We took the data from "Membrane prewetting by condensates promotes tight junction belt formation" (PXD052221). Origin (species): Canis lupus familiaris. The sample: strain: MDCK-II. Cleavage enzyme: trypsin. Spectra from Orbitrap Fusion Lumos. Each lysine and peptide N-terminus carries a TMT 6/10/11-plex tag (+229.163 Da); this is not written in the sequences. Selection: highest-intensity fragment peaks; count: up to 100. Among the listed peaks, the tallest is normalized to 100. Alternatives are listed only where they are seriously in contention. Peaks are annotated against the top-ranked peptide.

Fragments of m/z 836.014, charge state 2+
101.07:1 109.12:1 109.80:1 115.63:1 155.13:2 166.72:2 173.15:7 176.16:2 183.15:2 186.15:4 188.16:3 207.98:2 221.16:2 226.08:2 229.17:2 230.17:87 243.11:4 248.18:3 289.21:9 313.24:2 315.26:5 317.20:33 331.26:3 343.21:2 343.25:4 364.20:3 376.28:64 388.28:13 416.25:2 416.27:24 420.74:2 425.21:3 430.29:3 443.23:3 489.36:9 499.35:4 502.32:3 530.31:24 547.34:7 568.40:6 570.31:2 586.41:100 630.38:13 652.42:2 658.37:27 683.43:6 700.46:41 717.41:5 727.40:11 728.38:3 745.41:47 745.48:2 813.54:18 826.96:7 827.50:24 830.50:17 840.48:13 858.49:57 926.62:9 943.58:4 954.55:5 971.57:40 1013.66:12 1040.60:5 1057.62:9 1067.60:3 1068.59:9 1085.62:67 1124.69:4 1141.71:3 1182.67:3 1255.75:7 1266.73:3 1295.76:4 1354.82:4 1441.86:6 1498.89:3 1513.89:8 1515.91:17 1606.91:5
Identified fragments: Q immonium 101.07; cleaved tag 230.17; int(NQ) 243.11; a1 289.21; b1 317.20; y1 376.28; a2 388.28; b2 416.27; int(NQSL) 443.23; y2 489.36; a3 502.32; b3 530.31; y3-H2O 568.40; y3 586.41; a4 630.38; b4 658.37; y4-NH3 683.43; y4 700.46; a5 717.41; b5-H2O 727.40; b5-NH3 728.38; b5 745.41; y5 813.54; prec-NH3^2 827.50; a6 830.50; b6-H2O 840.48; b6 858.49; y6 926.62; a7 943.58; b7-NH3 954.55; b7 971.57; y7 1013.66; a8 1057.62; b8-H2O 1067.60; b8-NH3 1068.59; b8 1085.62; y8-NH3 1124.69; y8 1141.71; b9 1182.67; y9 1255.75; b10 1295.76; y10 1354.82
Possible identities:
- SVNQSLLNPLK [firm, 99%]
Formula: C69[13C]8H133N17[15N]2O21
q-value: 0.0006
Neutral mass: 1670.013 Da
Termini: one end was not made by the enzyme
Order taken from the database: none